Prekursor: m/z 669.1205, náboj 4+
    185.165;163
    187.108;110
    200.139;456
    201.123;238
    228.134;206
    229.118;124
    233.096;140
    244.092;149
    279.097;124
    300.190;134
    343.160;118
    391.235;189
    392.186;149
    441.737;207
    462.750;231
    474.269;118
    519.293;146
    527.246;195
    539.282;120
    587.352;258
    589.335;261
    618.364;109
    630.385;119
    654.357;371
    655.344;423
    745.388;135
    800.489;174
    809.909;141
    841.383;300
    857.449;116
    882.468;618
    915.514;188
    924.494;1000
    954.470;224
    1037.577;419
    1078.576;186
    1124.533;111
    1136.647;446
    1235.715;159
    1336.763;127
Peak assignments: 391.235: y3 +PFK, 589.335: y5 +PT, 924.494: y8 +PTH, 462.750: y8++, 1037.577: y9 +L, 519.293: y9++, 1136.647: y10 +V, 1235.715: y11 +V, 618.364: y11++, 1336.763: y12 +T, 228.134: b2 +NI, 654.357: b6, 882.468: b8 +ID, 441.737: b8++, 474.269: y4-H2O, 200.139: a2, 201.123: TV internal, 229.118: ID internal, 244.092: GAD internal, 300.190: TVV internal, 343.160: NID internal, 527.246: PSNID internal
Shortlist: {"NIKPSNIDVGADLTVVLPTHPTPFK": "probable"}
Elemental formula: C122H197N31O36; Cleavages seen: 10 of 24; Taxon: Psylliodes chrysocephalus; Order not fixed by the main ion series: N1-I2, K3-N6, I7-D8, V9-L13, P18-H20, P21-T22, P23-K25

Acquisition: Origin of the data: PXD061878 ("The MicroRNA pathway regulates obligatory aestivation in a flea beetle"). Material from Psylliodes chrysocephalus was analysed. Conditions of this sample: material: whole body, adult females (pool of 4). The protease here was trypsin. Acquisition: HCD on Q Exactive.